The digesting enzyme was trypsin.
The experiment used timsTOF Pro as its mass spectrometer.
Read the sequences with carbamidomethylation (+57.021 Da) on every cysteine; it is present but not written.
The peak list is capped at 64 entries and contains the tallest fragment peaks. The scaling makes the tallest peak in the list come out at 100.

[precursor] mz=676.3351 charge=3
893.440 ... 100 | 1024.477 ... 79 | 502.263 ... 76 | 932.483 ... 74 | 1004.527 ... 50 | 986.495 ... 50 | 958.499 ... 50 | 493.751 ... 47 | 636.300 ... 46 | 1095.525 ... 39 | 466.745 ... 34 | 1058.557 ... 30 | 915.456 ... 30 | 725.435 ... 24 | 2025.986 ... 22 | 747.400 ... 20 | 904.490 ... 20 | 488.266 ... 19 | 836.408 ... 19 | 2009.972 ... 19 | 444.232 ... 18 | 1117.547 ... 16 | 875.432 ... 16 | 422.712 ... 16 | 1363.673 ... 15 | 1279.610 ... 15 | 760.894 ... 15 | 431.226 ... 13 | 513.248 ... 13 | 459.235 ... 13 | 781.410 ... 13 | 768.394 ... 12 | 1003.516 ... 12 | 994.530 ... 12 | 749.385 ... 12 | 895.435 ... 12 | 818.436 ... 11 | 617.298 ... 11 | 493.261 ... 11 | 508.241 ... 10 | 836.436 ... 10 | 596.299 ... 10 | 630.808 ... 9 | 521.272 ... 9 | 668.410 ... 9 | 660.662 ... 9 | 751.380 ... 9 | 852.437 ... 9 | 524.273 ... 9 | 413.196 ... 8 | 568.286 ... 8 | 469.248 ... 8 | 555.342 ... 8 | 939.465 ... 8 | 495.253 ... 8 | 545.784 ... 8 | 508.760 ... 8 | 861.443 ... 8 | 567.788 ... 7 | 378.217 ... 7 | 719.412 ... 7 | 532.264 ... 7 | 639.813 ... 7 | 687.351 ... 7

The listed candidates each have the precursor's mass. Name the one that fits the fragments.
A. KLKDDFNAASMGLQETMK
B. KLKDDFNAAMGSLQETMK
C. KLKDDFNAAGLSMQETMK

B fits best. b and y ions matched: 15 for A, 18 for B and 12 for C.

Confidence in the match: very strong, 99%
Fragment ions: 422.71 [b7-NH3^2+], 431.23 [b7^2+], 466.75 [b8^2+], 493.26 [b9-H2O^2+], 493.75 [b9-NH3^2+], 502.26 [b9^2+], 508.24 [y4], 567.79 [b10^2+], 568.29 [b10^2+ M+1], 596.30 [b11^2+], 630.81 [b12-H2O^2+], 636.30 [y5], 639.81 [b12^2+], 687.35 [b13-H2O^2+], 719.41 [a6], 747.40 [b6], 749.39 [y6], 751.38 [b14-H2O^2+], 836.41 [y7], 861.44 [b7], 875.43 [b16^2+], 893.44 [y8], 904.49 [a8], 915.46 [b8-NH3], 932.48 [b8], 986.50 [b9-NH3], 1003.52 [b9], 1024.48 [y9], 1095.53 [y10], 1117.55 [b10-NH3]